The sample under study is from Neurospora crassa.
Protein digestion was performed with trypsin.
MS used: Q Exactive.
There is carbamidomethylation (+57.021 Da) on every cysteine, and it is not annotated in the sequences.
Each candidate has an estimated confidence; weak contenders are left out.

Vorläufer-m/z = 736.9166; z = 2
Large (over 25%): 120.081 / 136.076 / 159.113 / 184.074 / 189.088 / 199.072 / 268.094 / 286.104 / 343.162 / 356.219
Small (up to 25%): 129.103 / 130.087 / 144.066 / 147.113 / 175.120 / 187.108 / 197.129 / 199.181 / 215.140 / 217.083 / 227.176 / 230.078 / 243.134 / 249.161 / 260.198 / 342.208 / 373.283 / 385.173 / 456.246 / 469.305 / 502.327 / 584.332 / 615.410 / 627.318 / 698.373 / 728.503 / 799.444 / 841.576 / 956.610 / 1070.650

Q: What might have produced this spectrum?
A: DTSVNDIILEILK (secure)

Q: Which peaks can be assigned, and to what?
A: b3-H2O 286.104 | b2-H2O 199.072 | a2 189.088 | internal-NDI 343.162 | internal-ILE 356.219 | y5 615.410 | y1 147.113 | y1-H2O 129.103 | y9 1070.650 | y6 728.503 | y2 260.198 | b2 217.083 | y3 373.283 | internal-NDII 456.246 | y4 502.327 | internal-IILE 469.305 | b4-H2O 385.173 | y1-NH3 130.087 | y7 841.576 | y8 956.610

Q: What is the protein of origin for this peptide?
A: Ribosome maturation protein SDO1 (NCU00476, Q7RXW9), residues 78 to 90.

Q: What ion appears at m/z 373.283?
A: The peak at m/z 373.283 is assigned to y3, which represents the last 3 residues (ILK), charge 1+.

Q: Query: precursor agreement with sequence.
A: Using the theoretical m/z of 736.9140, one obtains an error of +3.6 ppm.

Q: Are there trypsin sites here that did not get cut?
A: Count: 0.